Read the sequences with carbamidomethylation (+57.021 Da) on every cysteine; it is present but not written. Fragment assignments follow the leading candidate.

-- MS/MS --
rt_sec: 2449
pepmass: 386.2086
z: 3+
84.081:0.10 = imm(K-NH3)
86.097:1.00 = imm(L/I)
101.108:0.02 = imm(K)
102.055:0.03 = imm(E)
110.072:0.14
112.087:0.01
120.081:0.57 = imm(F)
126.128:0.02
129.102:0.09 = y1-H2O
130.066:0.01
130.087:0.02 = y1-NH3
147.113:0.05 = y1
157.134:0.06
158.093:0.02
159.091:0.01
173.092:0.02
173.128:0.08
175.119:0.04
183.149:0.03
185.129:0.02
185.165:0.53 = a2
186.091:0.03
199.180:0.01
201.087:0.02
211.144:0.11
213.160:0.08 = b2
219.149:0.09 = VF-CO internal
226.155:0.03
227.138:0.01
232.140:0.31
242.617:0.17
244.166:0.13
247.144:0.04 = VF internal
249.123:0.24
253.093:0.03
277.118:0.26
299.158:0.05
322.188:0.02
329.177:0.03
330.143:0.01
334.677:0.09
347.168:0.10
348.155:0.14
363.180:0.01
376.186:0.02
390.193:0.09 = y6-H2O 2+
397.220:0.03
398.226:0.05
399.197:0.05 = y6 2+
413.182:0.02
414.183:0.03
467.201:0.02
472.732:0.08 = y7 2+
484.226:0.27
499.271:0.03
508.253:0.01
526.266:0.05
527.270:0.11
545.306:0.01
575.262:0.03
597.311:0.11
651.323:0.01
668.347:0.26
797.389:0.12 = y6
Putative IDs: {"LVFFICTEK": "75%"}

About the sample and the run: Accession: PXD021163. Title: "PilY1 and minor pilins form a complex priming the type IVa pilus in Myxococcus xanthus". Species sampled: Myxococcus xanthus DK 1622. Sample details: strain: DK1622 derivative. Proteolysis was carried out with trypsin. Spectrometer: Q Exactive.